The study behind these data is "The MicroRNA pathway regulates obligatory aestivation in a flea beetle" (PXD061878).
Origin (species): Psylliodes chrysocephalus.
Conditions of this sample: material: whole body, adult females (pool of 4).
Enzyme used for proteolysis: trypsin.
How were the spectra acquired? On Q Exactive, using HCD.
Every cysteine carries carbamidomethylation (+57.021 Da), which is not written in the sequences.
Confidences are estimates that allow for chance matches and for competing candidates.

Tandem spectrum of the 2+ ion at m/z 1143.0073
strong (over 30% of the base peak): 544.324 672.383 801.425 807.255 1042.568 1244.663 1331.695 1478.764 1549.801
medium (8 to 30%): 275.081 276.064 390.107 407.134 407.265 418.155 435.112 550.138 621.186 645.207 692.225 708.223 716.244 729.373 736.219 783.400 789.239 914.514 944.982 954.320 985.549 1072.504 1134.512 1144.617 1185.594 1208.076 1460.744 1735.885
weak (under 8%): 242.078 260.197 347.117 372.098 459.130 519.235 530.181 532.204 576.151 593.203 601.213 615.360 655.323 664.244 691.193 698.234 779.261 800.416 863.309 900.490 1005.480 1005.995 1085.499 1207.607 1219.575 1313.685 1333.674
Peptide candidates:
- DCGGCWAFSTTGAIEGAHFIK (high, 99%)
Modified residues: only the fixed ones | Molecular formula: C100H145N27O31S2 | Monoisotopic mass: 2284.0041 Da | Mass error: -1.8 ppm | Backbone bonds with an ion: 17 of 20 | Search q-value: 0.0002 | From protein: Uncharacterized protein (PSYICH_LOCUS13381, A0A9P0GET6) | Protein positions: 133-153 | Protein's organism: Psylliodes chrysocephalus | Residues whose order the peaks leave open: I20-K21
Fragment matches: y2 (260.20); int. CGG (275.08); b2 (276.06); int. CW (347.12); b4-18 (372.10); b4 (390.11); y3 (407.27); int. CWA (418.16); int. CGGC (435.11); y4 (544.32); b5 (550.14); y5 (615.36); y6 (672.38); a6 (708.22); b6 (736.22); a7 (779.26); b7-18 (789.24); y7 (801.43); b7 (807.26); y8 (914.51); b8 (954.32); y9 (985.55); y19^2 (1005.48); y10 (1042.57); y20^2 (1085.50); y12 (1244.66); y13-18 (1313.69); y13 (1331.70); y14-18 (1460.74); y14 (1478.76); y15 (1549.80); y16 (1735.89)